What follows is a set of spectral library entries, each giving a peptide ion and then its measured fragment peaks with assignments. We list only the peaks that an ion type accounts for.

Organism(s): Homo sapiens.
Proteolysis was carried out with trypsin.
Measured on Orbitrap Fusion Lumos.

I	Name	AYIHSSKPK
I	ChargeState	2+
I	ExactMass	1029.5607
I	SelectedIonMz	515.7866
Peak,m/z,Int.,Ion
1,110.071,30.99,immonium H
2,129.102,35.65,y1-H2O
3,136.075,25.74,immonium Y
4,147.112,7.95,y1
5,207.112,65.80,a2
6,225.098,15.28,internal HS
7,226.155,24.18,y2-H2O
8,235.107,54.89,b2
9,244.165,52.30,y2
10,251.152,14.42,internal IH
11,333.189,30.79,y6-H2O++
12,342.195,49.62,y6++
13,398.738,30.99,y7++
14,440.225,18.25,internal HSSK
15,457.254,7.80,a4
16,459.291,10.21,y4
17,480.269,23.75,y8++
18,485.252,13.60,b4
19,506.782,27.29,precursor-H2O++
20,528.312,8.53,y5-H2O
21,546.323,67.26,y5
22,572.286,12.73,b5
23,683.382,100.00,y6
24,787.411,14.78,b7
25,796.463,36.50,y7
Certainty: high, 99%

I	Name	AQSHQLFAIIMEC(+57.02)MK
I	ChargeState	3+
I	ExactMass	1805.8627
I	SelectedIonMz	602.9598
Peak,m/z,Int.,Ion
1,147.112,35.80,y1
2,421.118,17.07,internal MEC(+57.02)
3,424.197,9.59,b4
4,438.184,18.01,y3
5,549.216,11.66,y4-H2O
6,552.254,20.24,b5
7,567.226,39.17,y4
8,665.338,28.02,b6
9,698.265,100.00,y5
10,794.394,10.97,b7-H2O
11,811.353,73.16,y6
12,883.440,87.43,b8
13,924.438,23.07,y7
14,978.516,64.60,b9-H2O
15,995.476,18.82,y8
16,996.514,36.93,b9
Certainty: high, 99%